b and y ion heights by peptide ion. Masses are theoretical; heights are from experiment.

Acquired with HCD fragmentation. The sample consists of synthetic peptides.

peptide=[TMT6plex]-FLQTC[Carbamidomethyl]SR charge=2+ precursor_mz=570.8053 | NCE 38
[175.119, 939] y(1)
[262.151, 280] y(2)
[377.239, 999] b(1)
[422.182, 150] y(3)
[490.323, 809] b(2)
[523.229, 240] y(4)
[618.381, 999] b(3)
[651.288, 290] y(5)
[719.429, 480] b(4)
[764.372, 609] y(6)
[879.460, 160] b(5)

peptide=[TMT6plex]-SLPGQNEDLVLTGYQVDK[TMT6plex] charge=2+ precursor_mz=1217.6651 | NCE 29
[317.202, 360] b(1)
[376.276, 999] y(1)
[430.286, 939] b(2)
[491.303, 240] y(2)
[527.339, 20] b(3)
[584.361, 80] b(4)
[590.371, 200] y(3)
[712.419, 200] b(5)
[718.430, 230] y(4)
[826.462, 110] b(6)
[881.493, 100] y(5)
[938.514, 529] y(6)
[955.505, 130] b(7)
[1003.026, 400] y(16)^2
[1039.562, 539] y(7)
[1059.568, 180] y(17)^2
[1070.532, 589] b(8)
[1152.646, 699] y(8)
[1183.616, 250] b(9)
[1251.715, 250] y(9)
[1282.684, 529] b(10)
[1364.799, 460] y(10)
[1395.768, 330] b(11)
[1479.826, 200] y(11)
[1496.816, 150] b(12)
[1553.837, 50] b(13)
[1608.868, 70] y(12)
[1716.901, 60] b(14)
[1722.911, 110] y(13)
[1844.959, 60] b(15)
[1907.991, 40] y(15)
[1944.028, 60] b(16)

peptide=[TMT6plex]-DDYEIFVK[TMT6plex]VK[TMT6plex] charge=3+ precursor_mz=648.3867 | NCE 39
[345.197, 509] b(1)
[376.276, 999] y(1)
[416.805, 190] y(3)^2
[460.224, 929] b(2)
[466.339, 110] y(4)^2
[475.344, 480] y(2)
[539.873, 300] y(5)^2
[596.415, 280] y(6)^2
[623.287, 260] b(3)
[660.936, 110] y(7)^2
[734.908, 350] b(8)^2
[742.468, 380] y(8)^2
[752.330, 719] b(4)
[784.442, 140] b(9)^2
[799.982, 110] y(9)^2
[832.602, 260] y(3)
[865.414, 440] b(5)
[931.670, 150] y(4)
[1012.482, 360] b(6)
[1078.739, 190] y(5)
[1111.551, 200] b(7)
[1191.823, 90] y(6)

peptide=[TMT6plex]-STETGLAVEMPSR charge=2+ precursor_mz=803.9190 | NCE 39
[175.119, 430] y(1)
[317.202, 320] b(1)
[359.204, 440] y(3)
[418.250, 150] b(2)
[490.244, 999] y(4)
[547.292, 380] b(3)
[619.287, 140] y(5)
[648.340, 170] b(4)
[705.362, 599] b(5)
[718.355, 110] y(6)
[789.392, 230] y(7)
[818.446, 629] b(6)
[889.483, 939] b(7)
[902.476, 70] y(8)
[959.498, 210] y(9)
[988.551, 320] b(8)
[1060.546, 360] y(10)
[1117.594, 519] b(9)
[1189.588, 150] y(11)
[1248.634, 130] b(10)
[1290.636, 200] y(12)
[1432.719, 110] b(12)

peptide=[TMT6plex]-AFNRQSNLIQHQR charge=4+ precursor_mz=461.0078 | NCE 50
[175.119, 999] y(1)
[220.622, 60] y(3)^2
[301.207, 609] b(1)
[303.178, 400] y(2)
[359.714, 380] b(4)^2
[423.743, 80] b(5)^2
[440.236, 300] y(3)
[448.276, 360] b(2)
[467.259, 90] b(6)^2
[524.280, 509] b(7)^2
[562.319, 280] b(3)
[568.295, 230] y(4)
[681.379, 30] y(5)
[701.394, 250] b(10)^2
[718.420, 70] b(4)
[1047.553, 60] b(7)

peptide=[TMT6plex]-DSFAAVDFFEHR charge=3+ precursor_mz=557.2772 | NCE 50
[156.593, 20] y(2)^2
[175.119, 490] y(1)
[312.178, 390] y(2)
[345.197, 440] b(1)
[432.229, 809] b(2)
[441.220, 100] y(3)
[579.298, 999] b(3)
[588.289, 150] y(4)
[650.335, 829] b(4)
[721.372, 220] b(5)
[735.357, 120] y(5)
[850.384, 90] y(6)
[935.467, 30] b(7)

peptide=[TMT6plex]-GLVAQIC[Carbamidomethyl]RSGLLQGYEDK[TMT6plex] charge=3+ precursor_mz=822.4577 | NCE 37
[287.192, 290] b(1)
[376.276, 999] y(1)
[400.276, 410] b(2)
[491.303, 240] y(2)
[499.344, 380] b(3)
[564.331, 90] b(8)^2
[570.381, 190] b(4)
[607.847, 30] b(9)^2
[620.345, 150] y(3)
[636.358, 50] b(10)^2
[692.900, 100] b(11)^2
[698.440, 340] b(5)
[747.909, 50] y(11)^2
[749.442, 80] b(12)^2
[783.409, 80] y(4)
[811.524, 240] b(6)
[813.472, 160] b(13)^2
[827.925, 40] y(12)^2
[840.430, 330] y(5)
[841.982, 70] b(14)^2
[923.514, 50] b(15)^2
[948.496, 40] y(14)^2
[968.489, 100] y(6)
[971.555, 50] b(7)
[984.015, 110] y(15)^2
[988.035, 70] b(16)^2
[1033.549, 100] y(16)^2
[1045.549, 260] b(17)^2
[1081.573, 90] y(7)
[1251.678, 20] y(9)
[1338.710, 50] y(10)

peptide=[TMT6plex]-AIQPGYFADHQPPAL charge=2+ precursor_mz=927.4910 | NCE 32
[203.139, 20] y(2)
[300.192, 200] y(3)
[301.207, 60] b(1)
[397.245, 999] y(4)
[414.291, 80] b(2)
[542.350, 240] b(3)
[662.362, 10] y(6)
[665.343, 120] b(10)^2
[696.424, 30] b(5)
[729.372, 300] b(11)^2
[777.899, 40] b(12)^2
[859.488, 80] b(6)
[861.944, 40] b(14)^2
[1006.556, 50] b(7)
[1077.593, 40] b(8)
[1192.620, 180] b(9)
[1312.632, 20] y(12)
[1329.679, 110] b(10)
[1457.737, 140] b(11)

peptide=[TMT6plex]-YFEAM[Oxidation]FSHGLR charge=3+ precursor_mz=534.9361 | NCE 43
[175.119, 490] y(1)
[241.645, 250] y(4)^2
[285.161, 80] y(5)^2
[288.203, 70] y(2)
[345.224, 559] y(3)
[358.696, 30] y(6)^2
[393.234, 749] b(1)
[482.283, 480] y(4)
[540.302, 629] b(2)
[569.315, 460] y(5)
[669.345, 999] b(3)
[716.384, 230] y(6)
[740.382, 549] b(4)
[887.417, 40] b(5)

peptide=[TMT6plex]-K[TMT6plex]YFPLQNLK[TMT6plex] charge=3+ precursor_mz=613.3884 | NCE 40
[294.218, 300] b(1)^2
[375.749, 649] b(2)^2
[376.276, 999] y(1)
[449.284, 869] b(3)^2
[489.360, 320] y(2)
[497.810, 170] b(4)^2
[554.352, 230] b(5)^2
[587.428, 210] b(1)
[603.403, 370] y(3)
[618.381, 170] b(6)^2
[675.403, 110] b(7)^2
[731.461, 300] y(4)
[750.491, 180] b(2)
[844.545, 130] y(5)
[897.560, 190] b(3)
[941.598, 330] y(6)
[1088.667, 80] y(7)
[1107.697, 70] b(5)
[1235.755, 40] b(6)
[1251.730, 60] y(8)

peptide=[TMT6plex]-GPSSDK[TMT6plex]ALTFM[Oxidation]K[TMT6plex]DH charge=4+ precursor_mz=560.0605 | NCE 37
[156.077, 716] y(1)
[271.104, 209] y(2)
[287.192, 89] b(1)
[314.684, 89] y(3)^2
[388.202, 75] y(4)^2
[461.736, 45] y(5)^2
[471.276, 75] b(3)
[512.260, 30] y(6)^2
[515.800, 656] b(6)^2
[522.302, 45] y(9)^3
[551.319, 999] b(7)^2
[558.308, 60] b(4)
[560.645, 15] y(10)^3
[607.861, 507] b(8)^2
[628.362, 194] y(3)
[651.017, 15] y(13)^3
[656.379, 45] b(12)^3
[658.385, 507] b(9)^2
[694.722, 239] b(13)^3
[731.919, 134] b(10)^2
[775.397, 45] y(4)
[805.437, 30] b(11)^2
[922.465, 45] y(5)
[1023.513, 15] y(6)